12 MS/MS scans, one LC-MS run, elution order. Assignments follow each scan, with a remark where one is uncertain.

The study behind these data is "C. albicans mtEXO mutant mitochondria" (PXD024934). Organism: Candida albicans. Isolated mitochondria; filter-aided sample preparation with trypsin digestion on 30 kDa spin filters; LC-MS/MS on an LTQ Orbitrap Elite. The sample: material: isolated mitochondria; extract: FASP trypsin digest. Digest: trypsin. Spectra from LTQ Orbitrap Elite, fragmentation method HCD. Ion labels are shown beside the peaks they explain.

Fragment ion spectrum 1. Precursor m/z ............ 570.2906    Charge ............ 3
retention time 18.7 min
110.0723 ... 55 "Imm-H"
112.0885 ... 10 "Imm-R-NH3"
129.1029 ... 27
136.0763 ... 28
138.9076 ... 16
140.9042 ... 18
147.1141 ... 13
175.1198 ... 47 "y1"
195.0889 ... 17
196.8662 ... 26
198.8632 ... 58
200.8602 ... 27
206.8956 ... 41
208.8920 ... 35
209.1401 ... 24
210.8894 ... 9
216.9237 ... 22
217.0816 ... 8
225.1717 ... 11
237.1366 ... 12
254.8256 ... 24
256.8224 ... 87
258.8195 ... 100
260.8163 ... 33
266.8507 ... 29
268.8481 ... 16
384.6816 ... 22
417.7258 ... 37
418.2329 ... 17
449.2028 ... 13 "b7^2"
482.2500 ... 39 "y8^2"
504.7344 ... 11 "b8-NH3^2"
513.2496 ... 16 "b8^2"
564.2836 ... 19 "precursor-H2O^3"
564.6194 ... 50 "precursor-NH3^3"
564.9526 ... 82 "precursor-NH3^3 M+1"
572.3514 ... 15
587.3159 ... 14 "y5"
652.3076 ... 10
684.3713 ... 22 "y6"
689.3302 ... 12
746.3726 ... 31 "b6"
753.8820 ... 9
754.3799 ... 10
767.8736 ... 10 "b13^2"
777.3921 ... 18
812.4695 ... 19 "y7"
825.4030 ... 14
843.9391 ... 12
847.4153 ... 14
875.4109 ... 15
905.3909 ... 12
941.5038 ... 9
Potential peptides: {"RLHSHDEKPPVSER with a sodium ion in place of a proton (+21.982 Da); the site is not settled": 0.40}
Observed mass: 1707.850 Da

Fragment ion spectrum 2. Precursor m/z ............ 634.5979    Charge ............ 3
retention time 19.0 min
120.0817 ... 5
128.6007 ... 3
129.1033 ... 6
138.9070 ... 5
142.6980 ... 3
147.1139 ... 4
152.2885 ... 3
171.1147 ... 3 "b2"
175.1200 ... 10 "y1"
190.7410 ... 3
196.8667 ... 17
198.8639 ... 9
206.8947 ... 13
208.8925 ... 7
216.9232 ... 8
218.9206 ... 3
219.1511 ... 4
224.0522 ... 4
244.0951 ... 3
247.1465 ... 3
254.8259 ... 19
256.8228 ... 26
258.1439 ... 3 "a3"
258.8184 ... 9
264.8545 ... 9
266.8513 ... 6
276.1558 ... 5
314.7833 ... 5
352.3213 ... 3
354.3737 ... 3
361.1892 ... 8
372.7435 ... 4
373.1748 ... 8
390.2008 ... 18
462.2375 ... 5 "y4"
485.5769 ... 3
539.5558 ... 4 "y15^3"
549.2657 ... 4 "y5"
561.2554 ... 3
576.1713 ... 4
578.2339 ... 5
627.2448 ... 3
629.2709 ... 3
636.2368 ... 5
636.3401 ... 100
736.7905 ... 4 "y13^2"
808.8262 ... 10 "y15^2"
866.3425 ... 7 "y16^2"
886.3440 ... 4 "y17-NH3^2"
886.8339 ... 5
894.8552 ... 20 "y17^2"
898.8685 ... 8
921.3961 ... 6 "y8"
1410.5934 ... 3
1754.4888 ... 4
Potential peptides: {"IGDGSGNDDKDEQSSAER plus a sodium ion in place of a proton (+21.982 Da), site not determined": 0.40}
Observed mass: 1900.772 Da

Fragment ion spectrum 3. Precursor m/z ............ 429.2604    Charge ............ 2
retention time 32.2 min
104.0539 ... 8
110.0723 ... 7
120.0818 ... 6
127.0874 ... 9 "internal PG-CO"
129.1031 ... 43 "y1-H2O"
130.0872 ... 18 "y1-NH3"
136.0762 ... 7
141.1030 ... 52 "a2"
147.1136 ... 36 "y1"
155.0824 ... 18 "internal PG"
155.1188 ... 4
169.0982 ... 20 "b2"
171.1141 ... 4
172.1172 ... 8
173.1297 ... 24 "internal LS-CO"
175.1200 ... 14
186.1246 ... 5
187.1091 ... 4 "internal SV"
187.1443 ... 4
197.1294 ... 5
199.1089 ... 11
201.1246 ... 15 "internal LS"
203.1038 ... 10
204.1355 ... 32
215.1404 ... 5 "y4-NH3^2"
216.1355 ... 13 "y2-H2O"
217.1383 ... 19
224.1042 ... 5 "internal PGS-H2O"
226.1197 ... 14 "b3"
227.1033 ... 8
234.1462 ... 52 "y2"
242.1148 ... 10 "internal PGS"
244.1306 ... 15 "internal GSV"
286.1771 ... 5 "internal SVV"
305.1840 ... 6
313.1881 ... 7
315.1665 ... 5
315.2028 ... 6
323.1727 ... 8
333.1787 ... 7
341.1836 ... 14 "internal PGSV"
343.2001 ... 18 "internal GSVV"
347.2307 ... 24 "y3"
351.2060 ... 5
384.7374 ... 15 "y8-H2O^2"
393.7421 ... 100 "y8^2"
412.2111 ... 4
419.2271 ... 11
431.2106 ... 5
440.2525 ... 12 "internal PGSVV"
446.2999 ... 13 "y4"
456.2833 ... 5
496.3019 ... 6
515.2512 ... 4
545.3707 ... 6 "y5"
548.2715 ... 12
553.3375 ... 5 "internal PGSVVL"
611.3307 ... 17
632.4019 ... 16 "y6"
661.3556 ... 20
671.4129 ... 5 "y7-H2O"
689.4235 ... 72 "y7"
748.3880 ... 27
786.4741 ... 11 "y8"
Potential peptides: {"APGSVVLSK": 0.99}
Modifications: none | Chemical formula: C38H68N10O12 | Precursor error: +5.2 ppm | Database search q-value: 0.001 | Observed mass: 856.506 Da | Order not fixed by the main ion series: none

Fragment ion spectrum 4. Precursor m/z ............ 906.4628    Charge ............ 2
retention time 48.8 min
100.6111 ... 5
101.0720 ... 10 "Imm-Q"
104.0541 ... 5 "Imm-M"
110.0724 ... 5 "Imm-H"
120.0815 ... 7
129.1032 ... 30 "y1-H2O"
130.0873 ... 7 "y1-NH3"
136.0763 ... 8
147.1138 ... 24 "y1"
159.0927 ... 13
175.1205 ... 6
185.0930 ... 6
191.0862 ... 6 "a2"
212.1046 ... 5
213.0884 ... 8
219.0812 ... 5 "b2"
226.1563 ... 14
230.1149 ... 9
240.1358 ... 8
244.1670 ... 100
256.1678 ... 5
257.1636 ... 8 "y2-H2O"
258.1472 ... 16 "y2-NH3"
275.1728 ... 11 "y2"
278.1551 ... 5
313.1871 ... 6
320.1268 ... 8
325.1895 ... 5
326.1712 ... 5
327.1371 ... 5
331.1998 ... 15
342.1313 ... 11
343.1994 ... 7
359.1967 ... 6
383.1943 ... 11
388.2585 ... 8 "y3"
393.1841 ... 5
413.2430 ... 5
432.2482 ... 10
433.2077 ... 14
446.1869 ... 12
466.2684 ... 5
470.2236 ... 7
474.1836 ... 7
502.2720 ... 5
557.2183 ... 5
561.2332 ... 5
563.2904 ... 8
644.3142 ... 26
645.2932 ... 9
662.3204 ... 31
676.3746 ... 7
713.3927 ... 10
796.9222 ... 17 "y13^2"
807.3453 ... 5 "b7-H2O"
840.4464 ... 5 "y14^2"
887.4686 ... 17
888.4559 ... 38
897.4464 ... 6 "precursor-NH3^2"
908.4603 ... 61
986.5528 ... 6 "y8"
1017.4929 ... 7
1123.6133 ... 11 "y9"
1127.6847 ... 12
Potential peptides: {"MSPDEKHELVEQLQK as its M+1 isotope": 0.99}
Modifications: none | Chemical formula: C77H127N21O27S | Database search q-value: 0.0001 | Observed mass: 1810.911 Da (M+1 peak) | Order not fixed by the main ion series: P3-K6, E8-Q12

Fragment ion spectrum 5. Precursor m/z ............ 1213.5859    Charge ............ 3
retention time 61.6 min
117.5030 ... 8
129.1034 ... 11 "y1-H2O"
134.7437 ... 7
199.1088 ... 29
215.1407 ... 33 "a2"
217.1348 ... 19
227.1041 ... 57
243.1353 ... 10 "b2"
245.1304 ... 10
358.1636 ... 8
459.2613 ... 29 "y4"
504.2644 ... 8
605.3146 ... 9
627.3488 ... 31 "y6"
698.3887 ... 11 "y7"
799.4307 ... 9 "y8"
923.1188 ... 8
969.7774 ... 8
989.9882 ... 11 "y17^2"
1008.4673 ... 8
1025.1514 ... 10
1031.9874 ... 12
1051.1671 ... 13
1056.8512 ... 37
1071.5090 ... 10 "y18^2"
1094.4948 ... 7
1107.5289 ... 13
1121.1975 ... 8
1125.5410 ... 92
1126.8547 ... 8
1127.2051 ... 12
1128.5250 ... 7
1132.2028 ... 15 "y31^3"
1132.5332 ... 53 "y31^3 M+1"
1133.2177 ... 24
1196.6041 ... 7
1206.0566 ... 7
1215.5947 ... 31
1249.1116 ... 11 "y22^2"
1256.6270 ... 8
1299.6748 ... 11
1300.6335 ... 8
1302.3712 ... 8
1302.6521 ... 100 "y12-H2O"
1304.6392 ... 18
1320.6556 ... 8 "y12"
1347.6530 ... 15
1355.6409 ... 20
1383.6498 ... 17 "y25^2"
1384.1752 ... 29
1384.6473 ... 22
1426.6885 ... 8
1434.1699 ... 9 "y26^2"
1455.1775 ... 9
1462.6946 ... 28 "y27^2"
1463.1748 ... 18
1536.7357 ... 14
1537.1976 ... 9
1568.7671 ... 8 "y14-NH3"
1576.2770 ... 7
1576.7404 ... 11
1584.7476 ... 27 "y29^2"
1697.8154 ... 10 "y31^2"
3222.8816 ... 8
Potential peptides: {"EIPEPFGTGPDANAVYHQQHQQQQHTAPAPNTK as its M+2 isotope": 0.90}
Modifications: none | Chemical formula: C158H234N48O52 | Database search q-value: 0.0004 | Observed mass: 3637.736 Da (M+2 peak) | Order not fixed by the main ion series: E1-I2, P3-E4, P5-F6, G9-D11, A12-V15, H17-Q21, Q22-H25, P28-A29, P30-K33

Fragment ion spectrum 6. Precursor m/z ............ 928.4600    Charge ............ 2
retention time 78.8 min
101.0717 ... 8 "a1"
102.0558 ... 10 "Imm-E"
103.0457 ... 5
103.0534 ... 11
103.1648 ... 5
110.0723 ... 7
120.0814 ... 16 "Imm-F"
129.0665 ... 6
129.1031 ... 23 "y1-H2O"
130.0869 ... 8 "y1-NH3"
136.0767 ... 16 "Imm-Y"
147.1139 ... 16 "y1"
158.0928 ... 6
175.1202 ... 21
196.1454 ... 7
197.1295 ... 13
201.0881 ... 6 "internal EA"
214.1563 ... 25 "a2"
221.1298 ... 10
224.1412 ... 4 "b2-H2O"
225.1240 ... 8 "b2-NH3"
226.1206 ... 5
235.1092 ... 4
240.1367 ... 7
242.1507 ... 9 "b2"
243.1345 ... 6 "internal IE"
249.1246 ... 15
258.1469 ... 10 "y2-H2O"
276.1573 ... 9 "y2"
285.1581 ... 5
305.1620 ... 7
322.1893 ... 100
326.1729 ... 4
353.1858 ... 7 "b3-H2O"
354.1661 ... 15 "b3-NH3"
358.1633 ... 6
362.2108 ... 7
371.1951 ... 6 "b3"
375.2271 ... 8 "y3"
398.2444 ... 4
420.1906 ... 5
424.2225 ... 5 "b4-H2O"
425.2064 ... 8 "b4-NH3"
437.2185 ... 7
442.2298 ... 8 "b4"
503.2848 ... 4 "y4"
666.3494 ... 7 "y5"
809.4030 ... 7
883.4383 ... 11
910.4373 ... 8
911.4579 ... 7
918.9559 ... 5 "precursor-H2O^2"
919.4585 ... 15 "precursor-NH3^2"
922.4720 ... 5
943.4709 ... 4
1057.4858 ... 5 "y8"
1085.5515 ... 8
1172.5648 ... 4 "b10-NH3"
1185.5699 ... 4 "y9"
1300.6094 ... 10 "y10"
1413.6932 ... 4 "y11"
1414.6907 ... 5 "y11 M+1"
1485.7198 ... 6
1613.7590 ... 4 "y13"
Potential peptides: {"QIEAIDKDFEYQVEK as its M+1 isotope": 0.90}
Modifications: none | Chemical formula: C83H127N19O29 | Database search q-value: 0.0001 | Observed mass: 1854.905 Da (M+1 peak) | Order not fixed by the main ion series: Q1-I2, D8-E10

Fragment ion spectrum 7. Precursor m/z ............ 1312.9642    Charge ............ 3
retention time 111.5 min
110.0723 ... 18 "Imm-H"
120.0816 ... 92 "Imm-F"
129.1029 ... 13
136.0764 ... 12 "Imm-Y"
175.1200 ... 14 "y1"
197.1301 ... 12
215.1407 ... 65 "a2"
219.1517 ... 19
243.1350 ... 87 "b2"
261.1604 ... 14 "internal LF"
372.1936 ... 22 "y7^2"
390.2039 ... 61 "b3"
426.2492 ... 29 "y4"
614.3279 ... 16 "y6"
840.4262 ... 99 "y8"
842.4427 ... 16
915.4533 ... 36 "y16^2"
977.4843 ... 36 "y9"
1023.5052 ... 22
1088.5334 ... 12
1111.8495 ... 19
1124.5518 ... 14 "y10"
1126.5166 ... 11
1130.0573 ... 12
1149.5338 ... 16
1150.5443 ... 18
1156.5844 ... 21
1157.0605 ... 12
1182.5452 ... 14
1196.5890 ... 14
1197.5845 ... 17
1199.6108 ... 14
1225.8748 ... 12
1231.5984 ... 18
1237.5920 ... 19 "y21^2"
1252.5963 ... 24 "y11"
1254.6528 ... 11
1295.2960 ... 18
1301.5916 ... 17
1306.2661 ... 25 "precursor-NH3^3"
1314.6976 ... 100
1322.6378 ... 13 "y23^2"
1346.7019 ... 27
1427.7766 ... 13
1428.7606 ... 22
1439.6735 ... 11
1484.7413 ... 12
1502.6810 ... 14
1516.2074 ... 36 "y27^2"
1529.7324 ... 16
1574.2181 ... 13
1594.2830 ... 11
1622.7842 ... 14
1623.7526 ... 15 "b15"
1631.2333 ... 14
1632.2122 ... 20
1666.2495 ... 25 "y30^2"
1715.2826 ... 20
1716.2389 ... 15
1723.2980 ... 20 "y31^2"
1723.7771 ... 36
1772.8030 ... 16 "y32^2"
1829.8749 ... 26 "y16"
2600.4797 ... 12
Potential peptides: {"ELFVNANDGSNEGIYHESKPFFSVQFHPESTPGPR as its M+3 isotope": 0.85, "ELFVNAN[Deamidated]DGSNEGIYHESKPFFSVQFHPESTPGPR as its M+2 isotope": 0.10}
Modifications: none | Chemical formula: C177H253N47O56 | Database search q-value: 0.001 | Observed mass: 3935.871 Da (M+3 peak) | Order not fixed by the main ion series: E1-L2, A6-D8, G9-E12, G13-I14, H16-K19, P20-V24, S30-T31, P32-P34

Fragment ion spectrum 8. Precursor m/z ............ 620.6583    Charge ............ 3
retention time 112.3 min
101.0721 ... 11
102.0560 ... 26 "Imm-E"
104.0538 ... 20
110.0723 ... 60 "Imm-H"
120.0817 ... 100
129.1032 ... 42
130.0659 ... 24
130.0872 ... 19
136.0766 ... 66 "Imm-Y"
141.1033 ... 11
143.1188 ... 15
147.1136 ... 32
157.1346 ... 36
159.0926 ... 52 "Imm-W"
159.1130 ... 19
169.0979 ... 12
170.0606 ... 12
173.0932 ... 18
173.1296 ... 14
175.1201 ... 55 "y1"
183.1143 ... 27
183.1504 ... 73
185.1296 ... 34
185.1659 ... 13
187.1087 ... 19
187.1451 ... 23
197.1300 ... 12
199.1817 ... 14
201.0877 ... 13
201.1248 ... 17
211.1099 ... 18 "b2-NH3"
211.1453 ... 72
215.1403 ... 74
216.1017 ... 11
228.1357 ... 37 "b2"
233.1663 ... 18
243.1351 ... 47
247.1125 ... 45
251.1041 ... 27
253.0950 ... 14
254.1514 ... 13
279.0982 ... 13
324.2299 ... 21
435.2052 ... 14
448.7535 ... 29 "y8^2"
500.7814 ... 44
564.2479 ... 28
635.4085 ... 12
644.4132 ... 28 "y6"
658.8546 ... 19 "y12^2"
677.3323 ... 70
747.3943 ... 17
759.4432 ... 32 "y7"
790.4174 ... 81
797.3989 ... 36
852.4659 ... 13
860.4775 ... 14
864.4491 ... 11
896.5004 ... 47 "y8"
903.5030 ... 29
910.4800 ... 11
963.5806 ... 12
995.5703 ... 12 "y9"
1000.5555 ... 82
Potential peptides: {"LNWEGYTVHDAATILR as its M+1 isotope": 0.90}
Modifications: none | Chemical formula: C84H127N23O25 | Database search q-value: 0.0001 | Observed mass: 1858.953 Da (M+1 peak) | Order not fixed by the main ion series: L1-N2, W3-E4, G5-T7, A11-L15

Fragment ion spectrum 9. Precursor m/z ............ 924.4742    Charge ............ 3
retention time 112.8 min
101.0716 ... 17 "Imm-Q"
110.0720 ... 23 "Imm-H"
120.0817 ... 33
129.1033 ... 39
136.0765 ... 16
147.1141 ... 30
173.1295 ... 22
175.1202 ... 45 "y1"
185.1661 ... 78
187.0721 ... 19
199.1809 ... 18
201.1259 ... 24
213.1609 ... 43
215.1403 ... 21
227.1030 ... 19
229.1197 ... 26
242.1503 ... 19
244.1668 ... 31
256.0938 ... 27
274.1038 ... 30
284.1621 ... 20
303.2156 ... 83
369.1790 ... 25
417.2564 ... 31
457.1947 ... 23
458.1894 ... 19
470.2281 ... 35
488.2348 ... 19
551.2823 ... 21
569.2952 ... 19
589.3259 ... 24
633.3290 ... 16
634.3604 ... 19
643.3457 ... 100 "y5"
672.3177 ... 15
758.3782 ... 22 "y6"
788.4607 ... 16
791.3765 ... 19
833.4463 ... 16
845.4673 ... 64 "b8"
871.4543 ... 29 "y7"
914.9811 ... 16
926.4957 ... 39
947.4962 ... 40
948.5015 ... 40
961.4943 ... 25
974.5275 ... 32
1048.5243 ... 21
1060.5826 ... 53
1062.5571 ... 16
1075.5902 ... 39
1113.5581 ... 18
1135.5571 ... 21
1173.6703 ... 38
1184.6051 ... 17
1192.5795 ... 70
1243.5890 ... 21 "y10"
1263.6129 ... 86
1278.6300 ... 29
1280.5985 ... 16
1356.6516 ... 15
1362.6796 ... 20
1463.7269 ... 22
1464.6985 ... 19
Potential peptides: {"NPHIVQGVPETEIIDQEIDPEEIR as its M+1 isotope": 0.90}
Modifications: none | Chemical formula: C120H192N32O43 | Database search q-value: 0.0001 | Observed mass: 2770.401 Da (M+1 peak) | Order not fixed by the main ion series: N1-V8, P9-I14, D15-E17, P20-I23

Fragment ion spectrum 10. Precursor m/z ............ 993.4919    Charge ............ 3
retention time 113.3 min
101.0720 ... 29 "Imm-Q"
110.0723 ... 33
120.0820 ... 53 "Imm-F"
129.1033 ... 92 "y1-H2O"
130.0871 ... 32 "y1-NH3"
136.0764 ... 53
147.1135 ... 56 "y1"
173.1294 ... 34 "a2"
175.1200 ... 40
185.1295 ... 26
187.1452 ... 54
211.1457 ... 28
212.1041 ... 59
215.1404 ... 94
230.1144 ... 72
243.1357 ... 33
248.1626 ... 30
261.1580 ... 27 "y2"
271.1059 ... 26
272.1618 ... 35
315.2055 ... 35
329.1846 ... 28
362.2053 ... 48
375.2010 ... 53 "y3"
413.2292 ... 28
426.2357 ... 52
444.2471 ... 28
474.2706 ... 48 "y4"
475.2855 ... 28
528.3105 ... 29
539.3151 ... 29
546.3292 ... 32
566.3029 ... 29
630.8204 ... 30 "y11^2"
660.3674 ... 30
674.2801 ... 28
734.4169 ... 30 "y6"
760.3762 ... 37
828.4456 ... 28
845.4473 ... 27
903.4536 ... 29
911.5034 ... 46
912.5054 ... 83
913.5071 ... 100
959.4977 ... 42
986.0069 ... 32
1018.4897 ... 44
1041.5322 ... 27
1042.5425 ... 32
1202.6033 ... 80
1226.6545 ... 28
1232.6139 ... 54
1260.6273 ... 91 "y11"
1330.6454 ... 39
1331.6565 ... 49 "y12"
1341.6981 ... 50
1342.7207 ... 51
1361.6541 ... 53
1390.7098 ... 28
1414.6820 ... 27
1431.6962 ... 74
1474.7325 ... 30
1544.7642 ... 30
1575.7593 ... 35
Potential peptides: {"SISNSIIAIDNSSTDQAPDNEAFIVNNK as its M+1 isotope": 0.85}
Modifications: none | Chemical formula: C125H201N35O49 | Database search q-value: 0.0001 | Observed mass: 2977.454 Da (M+1 peak) | Order not fixed by the main ion series: S1-Q16, P18-A22, F23-I24

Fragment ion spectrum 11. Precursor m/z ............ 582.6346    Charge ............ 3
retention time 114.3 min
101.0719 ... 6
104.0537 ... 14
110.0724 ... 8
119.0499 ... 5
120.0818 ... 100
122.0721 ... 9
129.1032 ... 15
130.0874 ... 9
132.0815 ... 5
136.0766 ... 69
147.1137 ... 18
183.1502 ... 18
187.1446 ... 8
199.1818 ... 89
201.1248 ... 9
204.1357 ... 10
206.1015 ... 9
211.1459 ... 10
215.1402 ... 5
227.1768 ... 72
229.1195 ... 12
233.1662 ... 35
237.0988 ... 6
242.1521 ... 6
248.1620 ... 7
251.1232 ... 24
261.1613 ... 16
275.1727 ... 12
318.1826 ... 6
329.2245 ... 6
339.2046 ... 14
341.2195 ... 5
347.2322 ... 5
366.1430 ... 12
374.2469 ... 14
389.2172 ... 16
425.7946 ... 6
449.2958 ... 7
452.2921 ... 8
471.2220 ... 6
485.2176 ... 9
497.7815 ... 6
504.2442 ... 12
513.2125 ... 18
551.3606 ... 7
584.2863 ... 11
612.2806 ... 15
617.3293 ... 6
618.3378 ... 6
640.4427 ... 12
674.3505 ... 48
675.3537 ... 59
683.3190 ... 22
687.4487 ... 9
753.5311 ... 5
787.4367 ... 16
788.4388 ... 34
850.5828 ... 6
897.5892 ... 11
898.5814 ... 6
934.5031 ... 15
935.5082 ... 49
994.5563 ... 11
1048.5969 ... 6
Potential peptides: unassigned
Observed mass: 1744.882 Da

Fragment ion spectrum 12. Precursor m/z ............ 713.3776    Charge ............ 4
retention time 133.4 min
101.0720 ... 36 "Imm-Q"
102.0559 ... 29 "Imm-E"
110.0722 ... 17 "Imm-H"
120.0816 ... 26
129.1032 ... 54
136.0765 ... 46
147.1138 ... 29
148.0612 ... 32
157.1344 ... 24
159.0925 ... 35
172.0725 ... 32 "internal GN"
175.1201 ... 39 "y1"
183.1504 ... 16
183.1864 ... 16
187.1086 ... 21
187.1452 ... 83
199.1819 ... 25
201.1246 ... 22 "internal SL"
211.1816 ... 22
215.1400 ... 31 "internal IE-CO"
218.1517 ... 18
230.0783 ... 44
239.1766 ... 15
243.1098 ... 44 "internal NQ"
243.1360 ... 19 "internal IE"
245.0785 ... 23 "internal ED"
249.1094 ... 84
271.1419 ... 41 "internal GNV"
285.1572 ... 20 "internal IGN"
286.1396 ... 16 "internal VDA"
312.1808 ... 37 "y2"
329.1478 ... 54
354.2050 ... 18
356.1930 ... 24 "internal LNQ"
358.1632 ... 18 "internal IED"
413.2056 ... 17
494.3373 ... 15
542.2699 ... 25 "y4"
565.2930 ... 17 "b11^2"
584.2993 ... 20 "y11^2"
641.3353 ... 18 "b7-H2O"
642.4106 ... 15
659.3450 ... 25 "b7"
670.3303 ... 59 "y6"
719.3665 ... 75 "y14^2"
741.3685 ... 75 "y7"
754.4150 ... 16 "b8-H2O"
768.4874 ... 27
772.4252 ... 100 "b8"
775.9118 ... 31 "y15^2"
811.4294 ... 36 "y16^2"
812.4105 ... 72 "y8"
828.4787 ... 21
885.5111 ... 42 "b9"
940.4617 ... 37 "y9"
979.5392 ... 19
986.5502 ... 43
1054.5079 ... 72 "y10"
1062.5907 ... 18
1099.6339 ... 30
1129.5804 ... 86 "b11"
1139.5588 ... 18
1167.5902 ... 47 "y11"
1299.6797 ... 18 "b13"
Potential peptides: {"KTGVDASLIEDVAIGNVLNQAAGATEHR as its M+1 isotope": 0.99}
Modifications: none | Chemical formula: C120H201N37O43 | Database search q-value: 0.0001 | Observed mass: 2849.481 Da (M+1 peak) | Order not fixed by the main ion series: K1-S7, E10-D11, G15-V17, G23-A24, T25-E26